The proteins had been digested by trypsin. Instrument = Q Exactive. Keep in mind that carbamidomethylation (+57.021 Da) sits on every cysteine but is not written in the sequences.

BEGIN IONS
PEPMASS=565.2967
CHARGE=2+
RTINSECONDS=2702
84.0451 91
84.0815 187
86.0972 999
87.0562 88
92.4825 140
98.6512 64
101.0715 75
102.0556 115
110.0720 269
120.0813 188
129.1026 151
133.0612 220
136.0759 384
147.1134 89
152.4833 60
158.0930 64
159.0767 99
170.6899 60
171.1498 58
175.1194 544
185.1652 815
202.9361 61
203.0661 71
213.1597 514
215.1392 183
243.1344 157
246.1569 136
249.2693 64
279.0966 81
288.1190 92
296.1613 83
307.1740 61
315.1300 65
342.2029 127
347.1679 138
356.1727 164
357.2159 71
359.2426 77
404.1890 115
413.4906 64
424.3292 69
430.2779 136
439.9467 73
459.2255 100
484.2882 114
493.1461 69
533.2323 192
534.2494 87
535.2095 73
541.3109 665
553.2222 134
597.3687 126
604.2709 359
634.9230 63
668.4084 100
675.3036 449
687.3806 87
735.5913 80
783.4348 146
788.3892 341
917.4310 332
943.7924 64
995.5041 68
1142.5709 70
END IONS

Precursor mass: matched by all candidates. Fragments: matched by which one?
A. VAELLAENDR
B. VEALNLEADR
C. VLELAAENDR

Option C. The b and y ion matches total 5 for A, 1 for B and 11 for C.

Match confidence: 99%
Peak annotations: 84.0451 = imm E-H2O; 86.0972 = imm L/I; 87.0562 = imm N; 102.0556 = imm E; 158.0930 = y1-NH3; 175.1194 = y1; 185.1652 = a2; 213.1597 = b2; 215.1392 = int. LE-CO; 243.1344 = int. LE; 315.1300 = int. AEN; 342.2029 = b3; 404.1890 = y3; 459.2255 = y8 2+; 533.2323 = y4; 597.3687 = b6; 604.2709 = y5; 675.3036 = y6; 788.3892 = y7; 917.4310 = y8